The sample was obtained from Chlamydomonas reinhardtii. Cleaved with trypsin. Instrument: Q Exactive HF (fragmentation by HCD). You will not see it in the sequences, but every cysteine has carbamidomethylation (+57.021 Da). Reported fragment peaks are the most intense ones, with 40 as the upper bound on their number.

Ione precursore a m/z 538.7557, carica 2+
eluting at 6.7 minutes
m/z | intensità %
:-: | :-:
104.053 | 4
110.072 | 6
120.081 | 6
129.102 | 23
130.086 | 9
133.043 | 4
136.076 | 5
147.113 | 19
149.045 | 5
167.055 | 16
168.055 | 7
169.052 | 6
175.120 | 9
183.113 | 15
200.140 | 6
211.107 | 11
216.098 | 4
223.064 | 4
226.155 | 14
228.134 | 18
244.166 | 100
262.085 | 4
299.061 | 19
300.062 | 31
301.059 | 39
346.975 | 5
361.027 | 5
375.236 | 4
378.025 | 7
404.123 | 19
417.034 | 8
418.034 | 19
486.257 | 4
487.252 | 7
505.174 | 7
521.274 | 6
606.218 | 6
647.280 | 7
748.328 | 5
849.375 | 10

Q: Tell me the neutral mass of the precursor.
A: The expression (m/z − 1.00728) × 2 evaluates to 1075.497 Da.

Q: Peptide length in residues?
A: It contains 10 residues.

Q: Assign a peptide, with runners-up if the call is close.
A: {"LNTTCGADPK": "99%"}

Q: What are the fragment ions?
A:
- 129.102: y1-H2O+
- 130.086: y1-NH3+
- 133.043: imm(C(cam))
- 147.113: y1+
- 200.140: a2+
- 211.107: b2-NH3+
- 226.155: y2-H2O+
- 228.134: b2+
- 244.166: y2+
- 404.123: int. CGAD
- 487.252: y5+
- 647.280: b6+
- 748.328: y7+
- 849.375: y8+

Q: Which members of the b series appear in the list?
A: b2 and b6.